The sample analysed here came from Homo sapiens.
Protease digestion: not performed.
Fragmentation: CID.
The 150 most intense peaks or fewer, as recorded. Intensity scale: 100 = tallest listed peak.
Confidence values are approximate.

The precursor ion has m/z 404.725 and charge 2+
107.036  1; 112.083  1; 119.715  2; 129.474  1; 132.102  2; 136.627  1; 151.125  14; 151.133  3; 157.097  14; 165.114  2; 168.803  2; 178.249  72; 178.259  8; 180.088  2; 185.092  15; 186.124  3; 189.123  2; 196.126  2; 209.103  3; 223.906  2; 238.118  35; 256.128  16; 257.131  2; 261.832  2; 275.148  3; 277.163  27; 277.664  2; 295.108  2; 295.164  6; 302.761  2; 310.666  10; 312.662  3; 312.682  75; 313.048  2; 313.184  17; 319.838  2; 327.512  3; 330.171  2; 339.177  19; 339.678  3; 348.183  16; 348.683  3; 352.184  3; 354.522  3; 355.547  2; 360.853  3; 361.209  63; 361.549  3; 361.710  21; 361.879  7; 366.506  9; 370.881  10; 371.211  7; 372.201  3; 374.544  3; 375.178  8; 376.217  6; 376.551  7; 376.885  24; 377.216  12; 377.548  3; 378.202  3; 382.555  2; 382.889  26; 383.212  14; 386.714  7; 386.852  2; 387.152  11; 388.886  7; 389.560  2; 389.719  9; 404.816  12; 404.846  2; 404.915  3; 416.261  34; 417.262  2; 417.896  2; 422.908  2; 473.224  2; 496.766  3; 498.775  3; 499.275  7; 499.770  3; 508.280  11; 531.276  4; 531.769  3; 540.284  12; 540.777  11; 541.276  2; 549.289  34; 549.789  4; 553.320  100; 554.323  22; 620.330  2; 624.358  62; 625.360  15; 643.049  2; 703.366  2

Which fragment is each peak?
y1 at 132.102, y2 at 189.123, y4 at 416.261, y5 at 553.320, y5 2+ at 277.163, y6 at 624.358, y6 2+ at 312.682, y7 2+ at 361.209, b2 at 185.092, b3 at 256.128, b5 at 549.289, b5 2+ at 275.148, b6 at 620.330, b6 2+ at 310.666, b7 2+ at 339.177, b3-H2O at 238.118, b4-H2O at 375.178, b5-H2O at 531.276, b7-H2O 2+ at 330.171, a2 at 157.097, internal-AH at 209.103, b3 M+1 at 257.131, y5 2+ M+1 at 277.664, y6 2+ M+1 at 313.184, b7 2+ M+1 at 339.678, y7 2+ M+1 at 361.710, y4 M+1 at 417.262, y5 M+1 at 554.323, y6 M+1 at 625.360

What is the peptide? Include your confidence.
  SPAHRAGL: 99%

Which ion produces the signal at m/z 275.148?
The ion b5 2+ accounts for m/z 275.148: the first 5 residues (SPAHR), charge 2+.

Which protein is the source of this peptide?
Serine protease HTRA2, mitochondrial (HTRA2, O43464), residues 400 to 407.